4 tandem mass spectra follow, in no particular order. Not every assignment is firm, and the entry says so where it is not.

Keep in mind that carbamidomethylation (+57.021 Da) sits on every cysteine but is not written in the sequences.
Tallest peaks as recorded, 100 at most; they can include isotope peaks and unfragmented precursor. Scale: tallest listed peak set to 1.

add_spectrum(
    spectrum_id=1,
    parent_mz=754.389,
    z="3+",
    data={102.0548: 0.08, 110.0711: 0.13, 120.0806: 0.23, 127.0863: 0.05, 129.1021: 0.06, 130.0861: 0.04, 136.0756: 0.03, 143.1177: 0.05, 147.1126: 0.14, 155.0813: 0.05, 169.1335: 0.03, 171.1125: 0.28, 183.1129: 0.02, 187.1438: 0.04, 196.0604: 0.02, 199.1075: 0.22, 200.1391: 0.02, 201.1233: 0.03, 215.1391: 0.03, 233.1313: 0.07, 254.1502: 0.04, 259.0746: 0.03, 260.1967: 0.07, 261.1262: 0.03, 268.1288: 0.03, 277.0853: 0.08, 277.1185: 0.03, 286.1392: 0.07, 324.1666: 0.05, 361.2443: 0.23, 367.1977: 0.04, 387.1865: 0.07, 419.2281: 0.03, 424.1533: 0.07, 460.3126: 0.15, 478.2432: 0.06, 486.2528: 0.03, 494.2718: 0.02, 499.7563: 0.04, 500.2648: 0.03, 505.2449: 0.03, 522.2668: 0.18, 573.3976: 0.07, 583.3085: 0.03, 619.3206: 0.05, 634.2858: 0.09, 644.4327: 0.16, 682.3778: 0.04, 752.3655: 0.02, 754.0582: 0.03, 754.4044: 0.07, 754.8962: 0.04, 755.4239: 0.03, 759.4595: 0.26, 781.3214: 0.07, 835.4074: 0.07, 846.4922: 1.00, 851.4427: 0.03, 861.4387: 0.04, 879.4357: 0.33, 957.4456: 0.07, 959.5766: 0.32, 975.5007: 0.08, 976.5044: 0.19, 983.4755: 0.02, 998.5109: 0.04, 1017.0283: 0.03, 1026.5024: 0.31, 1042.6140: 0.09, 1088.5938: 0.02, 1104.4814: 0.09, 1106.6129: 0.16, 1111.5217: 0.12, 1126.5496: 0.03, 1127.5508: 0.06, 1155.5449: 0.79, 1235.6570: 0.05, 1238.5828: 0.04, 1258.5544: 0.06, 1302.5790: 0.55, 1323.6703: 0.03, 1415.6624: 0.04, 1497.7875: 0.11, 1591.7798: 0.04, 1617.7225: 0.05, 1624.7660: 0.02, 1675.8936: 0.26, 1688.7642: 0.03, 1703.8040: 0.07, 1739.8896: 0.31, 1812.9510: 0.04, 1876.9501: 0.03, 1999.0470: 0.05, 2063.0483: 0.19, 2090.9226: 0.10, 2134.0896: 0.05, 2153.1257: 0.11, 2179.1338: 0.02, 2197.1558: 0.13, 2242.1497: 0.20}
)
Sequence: (+26)-TASVHPPYFEM(ox)ISDAIVTLK
Chance of being right: 80%
Runners-up: anything else - 20%
Peak assignments: 147.11 is y1 +K, 260.20 is y2 +L, 361.24 is y3 +T, 460.31 is y4 +V, 573.40 is y5 +I, 644.43 is y6 +A, 759.46 is y7 +D, 846.49 is y8 +S, 959.58 is y9 +I, 1106.61 is y10 +M(ox), 1235.66 is y11 +E, 1739.89 is y15, 1876.95 is y16 +H, 2063.05 is y18 +SV, 2134.09 is y19 +A, 199.11 is b2 +(+26)-TA, 286.14 is b3 +S, 522.27 is b5 +VH, 619.32 is b6 +P, 879.44 is b8 +PY, 1026.50 is b9 +F, 1155.54 is b10 +E, 1302.58 is b11 +M(ox), 1415.66 is b12 +I, 1617.72 is b14 +SD, 1688.76 is b15 +A, 129.10 is y1-H2O, 130.09 is y1-NH3, 1042.61 is y10-CH4SO, 1088.59 is y10-H2O, 1675.89 is y15-CH4SO, 1812.95 is y16-CH4SO, 1999.05 is y18-CH4SO, 268.13 is b3-H2O, 367.20 is b4-H2O, 1238.58 is b11-CH4SO, 1624.77 is b15-CH4SO, 171.11 is a2, 494.27 is a5, 851.44 is a8, 998.51 is a9, 1127.55 is a10, 183.11 is internal-IS-H2O, 187.14 is internal-TL-CO, 201.12 is internal-IS, 215.14 is internal-TL, 233.13 is internal-M(ox)I-CO, 259.07 is internal-EM(ox)-H2O, 261.13 is internal-M(ox)I, 277.09 is internal-EM(ox), 277.12 is internal-FE, 324.17 is internal-SVH, 387.19 is internal-ISDA, 424.15 is internal-FEM(ox), 505.24 is internal-PPYF, 634.29 is internal-PPYFE, 781.32 is internal-PPYFEM(ox), 102.05 is imm(E), 110.07 is imm(H), 120.08 is imm(F), 136.08 is imm(Y)

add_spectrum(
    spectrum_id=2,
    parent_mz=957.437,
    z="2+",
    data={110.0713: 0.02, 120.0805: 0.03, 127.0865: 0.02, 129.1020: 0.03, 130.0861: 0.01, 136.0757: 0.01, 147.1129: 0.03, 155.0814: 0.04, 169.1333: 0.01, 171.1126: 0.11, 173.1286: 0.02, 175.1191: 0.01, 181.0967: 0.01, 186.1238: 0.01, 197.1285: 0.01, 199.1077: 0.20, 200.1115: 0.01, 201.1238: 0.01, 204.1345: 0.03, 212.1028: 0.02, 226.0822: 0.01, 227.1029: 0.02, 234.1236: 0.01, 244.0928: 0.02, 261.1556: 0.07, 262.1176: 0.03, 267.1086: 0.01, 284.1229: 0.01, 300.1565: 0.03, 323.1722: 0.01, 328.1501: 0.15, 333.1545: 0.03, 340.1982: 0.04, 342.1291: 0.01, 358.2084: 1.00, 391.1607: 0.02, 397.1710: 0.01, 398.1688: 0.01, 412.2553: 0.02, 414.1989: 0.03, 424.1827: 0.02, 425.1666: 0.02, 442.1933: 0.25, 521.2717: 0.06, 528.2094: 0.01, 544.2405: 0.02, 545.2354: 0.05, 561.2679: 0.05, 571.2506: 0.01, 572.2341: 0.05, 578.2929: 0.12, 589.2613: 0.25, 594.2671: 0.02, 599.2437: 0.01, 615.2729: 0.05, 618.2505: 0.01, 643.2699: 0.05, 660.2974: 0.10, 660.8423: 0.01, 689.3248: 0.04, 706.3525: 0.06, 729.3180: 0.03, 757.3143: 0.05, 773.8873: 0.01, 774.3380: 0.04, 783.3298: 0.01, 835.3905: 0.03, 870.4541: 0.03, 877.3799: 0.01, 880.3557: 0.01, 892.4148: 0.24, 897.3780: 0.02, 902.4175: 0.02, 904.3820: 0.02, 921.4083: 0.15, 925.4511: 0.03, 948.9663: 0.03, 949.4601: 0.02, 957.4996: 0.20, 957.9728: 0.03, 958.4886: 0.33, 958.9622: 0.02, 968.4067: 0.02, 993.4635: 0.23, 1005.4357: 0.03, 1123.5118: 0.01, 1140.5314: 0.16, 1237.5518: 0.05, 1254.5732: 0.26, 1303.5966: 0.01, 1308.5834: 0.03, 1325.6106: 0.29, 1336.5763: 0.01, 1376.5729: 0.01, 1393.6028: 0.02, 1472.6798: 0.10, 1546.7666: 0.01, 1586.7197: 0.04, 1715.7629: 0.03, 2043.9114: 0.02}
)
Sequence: no confident match

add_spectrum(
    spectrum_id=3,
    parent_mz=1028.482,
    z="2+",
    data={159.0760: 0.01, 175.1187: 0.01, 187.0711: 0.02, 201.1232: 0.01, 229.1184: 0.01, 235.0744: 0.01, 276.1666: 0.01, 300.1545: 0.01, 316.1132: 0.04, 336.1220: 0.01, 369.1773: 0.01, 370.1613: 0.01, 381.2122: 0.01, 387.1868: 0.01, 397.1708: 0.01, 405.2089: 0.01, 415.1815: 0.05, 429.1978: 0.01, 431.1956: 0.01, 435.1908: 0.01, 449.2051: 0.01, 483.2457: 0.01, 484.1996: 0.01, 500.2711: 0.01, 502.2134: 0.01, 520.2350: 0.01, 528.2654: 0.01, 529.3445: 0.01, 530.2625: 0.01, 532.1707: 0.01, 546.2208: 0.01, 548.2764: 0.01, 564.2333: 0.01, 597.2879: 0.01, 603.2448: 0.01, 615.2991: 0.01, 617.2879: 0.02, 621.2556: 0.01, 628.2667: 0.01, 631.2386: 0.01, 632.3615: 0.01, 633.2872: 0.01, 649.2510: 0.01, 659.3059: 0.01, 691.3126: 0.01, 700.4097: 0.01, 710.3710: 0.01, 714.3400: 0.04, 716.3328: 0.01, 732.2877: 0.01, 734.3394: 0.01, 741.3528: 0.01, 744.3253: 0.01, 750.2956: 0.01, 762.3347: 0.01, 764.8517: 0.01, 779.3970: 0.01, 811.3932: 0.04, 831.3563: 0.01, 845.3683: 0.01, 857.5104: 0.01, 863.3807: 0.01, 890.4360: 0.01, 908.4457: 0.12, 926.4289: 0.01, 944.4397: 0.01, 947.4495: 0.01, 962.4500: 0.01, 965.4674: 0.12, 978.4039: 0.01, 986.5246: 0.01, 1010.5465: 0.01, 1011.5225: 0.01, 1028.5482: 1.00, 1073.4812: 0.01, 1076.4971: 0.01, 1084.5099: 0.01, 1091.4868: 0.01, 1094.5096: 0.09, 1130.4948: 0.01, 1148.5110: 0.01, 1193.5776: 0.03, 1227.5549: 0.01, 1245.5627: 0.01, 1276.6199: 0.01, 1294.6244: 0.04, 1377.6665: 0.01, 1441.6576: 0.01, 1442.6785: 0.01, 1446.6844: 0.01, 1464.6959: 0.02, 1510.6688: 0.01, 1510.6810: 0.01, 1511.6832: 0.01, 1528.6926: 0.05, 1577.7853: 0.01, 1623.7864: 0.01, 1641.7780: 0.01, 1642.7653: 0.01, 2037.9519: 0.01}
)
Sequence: GEEVISM(ox)TVEGPPPPDE(me)SR
Chance of being right: 50%
Runners-up: anything else - 50%
Peak assignments: 175.12 is y1 +R, 405.21 is y3 +E(me)S, 520.24 is y4 +D, 617.29 is y5 +P, 714.34 is y6 +P, 811.39 is y7 +P, 908.45 is y8 +P, 965.47 is y9 +G, 1094.51 is y10 +E, 1193.58 is y11 +V, 597.29 is y11^2, 1294.62 is y12 +T, 1441.66 is y13 +M(ox), 1528.69 is y14 +S, 764.85 is y14^2, 1641.78 is y15 +I, 187.07 is b2 +GE, 316.11 is b3 +E, 415.18 is b4 +V, 528.27 is b5 +I, 615.30 is b6 +S, 762.33 is b7 +M(ox), 863.38 is b8 +T, 962.45 is b9 +V, 1091.49 is b10 +E, 1148.51 is b11 +G, 1245.56 is b12 +P, 890.44 is y8-H2O, 947.45 is y9-H2O, 1076.50 is y10-H2O, 1276.62 is y12-H2O, 1377.67 is y13-CH4SO, 1464.70 is y14-CH4SO, 1510.68 is y14-H2O, 1577.79 is y15-CH4SO, 397.17 is b4-H2O, 744.33 is b7-H2O, 845.37 is b8-H2O, 944.44 is b9-H2O, 1073.48 is b10-H2O, 1084.51 is b11-CH4SO, 1130.49 is b11-H2O, 1227.55 is b12-H2O, 159.08 is a2, 387.19 is a4, 500.27 is a5, 734.34 is a7, 201.12 is internal-IS, 229.12 is internal-EV, 235.07 is internal-SM(ox), 336.12 is internal-SM(ox)T, 435.19 is internal-SM(ox)TV, 449.21 is internal-ISM(ox)T, 1511.68 is y14-H2O M+1

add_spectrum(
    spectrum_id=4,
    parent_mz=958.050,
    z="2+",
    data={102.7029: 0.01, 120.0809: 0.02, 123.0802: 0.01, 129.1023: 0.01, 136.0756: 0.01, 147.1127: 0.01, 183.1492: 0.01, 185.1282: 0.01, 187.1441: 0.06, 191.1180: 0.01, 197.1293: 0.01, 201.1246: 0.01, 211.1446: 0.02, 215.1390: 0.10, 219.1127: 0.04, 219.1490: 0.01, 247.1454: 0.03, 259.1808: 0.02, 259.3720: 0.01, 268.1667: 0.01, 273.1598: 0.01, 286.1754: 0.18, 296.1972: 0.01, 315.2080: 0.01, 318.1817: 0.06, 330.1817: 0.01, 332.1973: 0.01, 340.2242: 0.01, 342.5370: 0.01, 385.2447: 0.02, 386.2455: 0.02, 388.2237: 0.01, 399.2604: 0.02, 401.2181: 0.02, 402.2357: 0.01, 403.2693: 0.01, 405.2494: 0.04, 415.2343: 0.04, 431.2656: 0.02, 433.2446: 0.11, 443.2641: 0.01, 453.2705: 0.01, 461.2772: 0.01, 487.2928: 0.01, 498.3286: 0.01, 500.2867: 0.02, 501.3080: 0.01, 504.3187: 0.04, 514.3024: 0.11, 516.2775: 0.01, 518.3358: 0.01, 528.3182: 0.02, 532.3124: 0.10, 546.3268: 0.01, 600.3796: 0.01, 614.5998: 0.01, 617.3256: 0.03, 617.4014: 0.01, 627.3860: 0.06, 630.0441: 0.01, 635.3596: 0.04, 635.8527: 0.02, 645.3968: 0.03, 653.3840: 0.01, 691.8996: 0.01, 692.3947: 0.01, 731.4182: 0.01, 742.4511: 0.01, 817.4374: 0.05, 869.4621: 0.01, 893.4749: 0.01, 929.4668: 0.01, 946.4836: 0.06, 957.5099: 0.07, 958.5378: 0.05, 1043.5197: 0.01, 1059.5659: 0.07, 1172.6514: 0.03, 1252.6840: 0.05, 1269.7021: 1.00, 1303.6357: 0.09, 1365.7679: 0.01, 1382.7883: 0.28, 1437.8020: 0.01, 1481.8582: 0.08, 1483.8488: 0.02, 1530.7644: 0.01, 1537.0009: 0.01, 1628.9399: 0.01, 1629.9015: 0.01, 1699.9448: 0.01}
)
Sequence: TLAFVLPILESLTNGPTK with an M+1 precursor
Chance of being right: 99%
Runners-up: none
Explained intensity: 82%
Residues the ladder does not order: T1-L2, S11-L12, G15-T17
Peak assignments: 147.11 is y1 +K, 402.24 is y4 +GPT, 516.28 is y5 +N, 617.33 is y6 +T, 817.44 is y8 +SL, 946.48 is y9 +E, 1059.57 is y10 +L, 1172.65 is y11 +I, 1269.70 is y12 +P, 635.36 is y12^2, 1382.79 is y13 +L, 691.90 is y13^2, 1481.86 is y14 +V, 215.14 is b2 +TL, 286.18 is b3 +A, 433.24 is b4 +F, 532.31 is b5 +V, 645.40 is b6 +L, 742.45 is b7 +P, 129.10 is y1-H2O, 1252.68 is y12-NH3, 1365.77 is y13-NH3, 197.13 is b2-H2O, 268.17 is b3-H2O, 415.23 is b4-H2O, 514.30 is b5-H2O, 627.39 is b6-H2O, 187.14 is a2, 405.25 is a4, 504.32 is a5, 617.40 is a6, 183.15 is internal-LP-CO, 185.13 is internal-LA, 191.12 is internal-AF-CO, 201.12 is internal-SL, 211.14 is internal-LP, 219.11 is internal-AF, 219.15 is internal-FV-CO, 247.15 is internal-FV, 318.18 is internal-AFV, 332.20 is internal-LAF, 431.27 is internal-LAFV, 453.27 is internal-PILE, 653.38 is internal-PILESL, 120.08 is imm(F)

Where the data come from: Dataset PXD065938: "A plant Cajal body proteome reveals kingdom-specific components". The sample was obtained from Nicotiana benthamiana. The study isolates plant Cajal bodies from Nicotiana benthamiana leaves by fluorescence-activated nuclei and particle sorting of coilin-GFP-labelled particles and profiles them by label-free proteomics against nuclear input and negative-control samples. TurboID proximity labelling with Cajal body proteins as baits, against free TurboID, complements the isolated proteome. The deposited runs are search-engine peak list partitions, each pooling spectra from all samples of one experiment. Digestion was done with trypsin. Fragment peaks have been charge-reduced to 1+ wherever their charge could be determined.